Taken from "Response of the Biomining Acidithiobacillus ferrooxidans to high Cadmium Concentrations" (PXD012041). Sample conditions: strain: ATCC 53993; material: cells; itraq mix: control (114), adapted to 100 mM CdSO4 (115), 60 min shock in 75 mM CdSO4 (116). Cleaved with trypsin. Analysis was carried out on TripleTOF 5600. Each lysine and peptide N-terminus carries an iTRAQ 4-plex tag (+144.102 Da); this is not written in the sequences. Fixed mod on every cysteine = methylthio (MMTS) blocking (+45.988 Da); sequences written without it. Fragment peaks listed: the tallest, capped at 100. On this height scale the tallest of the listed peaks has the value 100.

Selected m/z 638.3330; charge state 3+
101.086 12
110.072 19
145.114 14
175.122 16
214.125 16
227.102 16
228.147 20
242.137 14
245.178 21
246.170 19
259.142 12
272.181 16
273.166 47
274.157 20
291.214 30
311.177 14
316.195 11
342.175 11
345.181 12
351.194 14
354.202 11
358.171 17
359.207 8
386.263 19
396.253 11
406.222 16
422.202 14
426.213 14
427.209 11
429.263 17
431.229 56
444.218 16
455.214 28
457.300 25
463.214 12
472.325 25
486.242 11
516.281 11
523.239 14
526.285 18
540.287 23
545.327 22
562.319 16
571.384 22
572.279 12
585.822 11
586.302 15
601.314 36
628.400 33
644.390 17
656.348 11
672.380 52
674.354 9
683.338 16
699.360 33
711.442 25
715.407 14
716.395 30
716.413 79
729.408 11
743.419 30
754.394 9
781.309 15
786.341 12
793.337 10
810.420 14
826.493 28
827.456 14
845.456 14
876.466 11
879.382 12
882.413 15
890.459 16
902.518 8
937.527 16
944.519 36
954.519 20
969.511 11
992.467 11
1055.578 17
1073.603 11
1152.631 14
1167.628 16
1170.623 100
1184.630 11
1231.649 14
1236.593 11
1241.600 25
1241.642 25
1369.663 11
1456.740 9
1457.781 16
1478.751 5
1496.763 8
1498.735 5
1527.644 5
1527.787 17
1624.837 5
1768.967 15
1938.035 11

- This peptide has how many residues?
  Residue count: 16.

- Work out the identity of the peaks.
  * 1170.623 = y9
* 716.413 = y5
* 672.380 = b6
* 273.166 = b1
* 944.519 = y7
* 743.419 = b7
* 291.214 = y1
* 455.214 = internal PEVE
* 1241.642 = y10
* 545.327 = y3-NH3
* 245.178 = a1
* 1527.787 = y14
* 1055.578 = y8-H2O
* 1152.631 = y9-H2O
* 827.456 = y6-H2O
* 845.456 = y6
* 585.822 = y9++
* 969.511 = b9
* 754.394 = b14++
* 1456.740 = y13

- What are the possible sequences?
  QLASGAAPEVEPGRDK (prob. 0.90)

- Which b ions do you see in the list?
  b1, b6, b7, b9 and b14.